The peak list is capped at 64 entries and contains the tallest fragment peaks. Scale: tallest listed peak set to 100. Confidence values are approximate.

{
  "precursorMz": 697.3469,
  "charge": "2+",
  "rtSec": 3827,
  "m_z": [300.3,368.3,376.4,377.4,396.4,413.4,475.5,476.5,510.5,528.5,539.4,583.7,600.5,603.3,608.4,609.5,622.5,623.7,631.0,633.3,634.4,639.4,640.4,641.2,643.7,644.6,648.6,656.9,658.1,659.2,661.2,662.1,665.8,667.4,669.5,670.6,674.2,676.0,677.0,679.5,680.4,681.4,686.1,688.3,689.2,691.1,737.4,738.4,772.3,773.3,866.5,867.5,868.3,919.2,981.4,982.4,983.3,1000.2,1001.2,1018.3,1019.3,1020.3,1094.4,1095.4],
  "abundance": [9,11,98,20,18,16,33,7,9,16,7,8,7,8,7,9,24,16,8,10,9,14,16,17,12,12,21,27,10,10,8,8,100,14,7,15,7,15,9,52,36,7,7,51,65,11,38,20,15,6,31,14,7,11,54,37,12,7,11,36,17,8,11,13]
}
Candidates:
1. GGGQLDEDM(ox)VK(tmt) (confidence 0.99)
PTMs: oxidation on M9 and a TMT 6/10/11-plex tag on K11 | Theoretical neutral mass: 1392.6758 Da | Precursor mass error: +2.5 ppm | Bonds covered: 7 of 10 | Protein match: Mesothelin (Msln, Q61468) | Neutral mass: 1392.679 Da
Peak annotations: y1 (376.4) | y6 (981.4) | prec-H2O++ (688.3) | y4 (737.4) | y6 isotope (982.4) | b10 (1018.3) | y2 (475.5) | y5 (866.5) | y3 (622.5) | y1 isotope (377.4) | y4 isotope (738.4) | b10 isotope (1019.3) | b6 (528.5) | b7-NH3 or y9++ (640.4) | b5 (413.4) | b8 (772.3) | b7-H2O (639.4) | y5 isotope (867.5) | b9 (919.2) | b4 (300.3) | y2 isotope (476.5) | b8 isotope (773.3)

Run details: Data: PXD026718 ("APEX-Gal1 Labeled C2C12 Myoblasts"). Derived from Mus musculus. Conditions of this sample: strain: C2C12; material: myoblast cells; treatment: APEX-galectin-1 proximity labeling; extract: streptavidin enrichment of biotinylated proteins. The proteins were cleaved with trypsin. Instrument and fragmentation method: Orbitrap Fusion, CID. The fragment scans are low resolution (about ±0.5 m/z).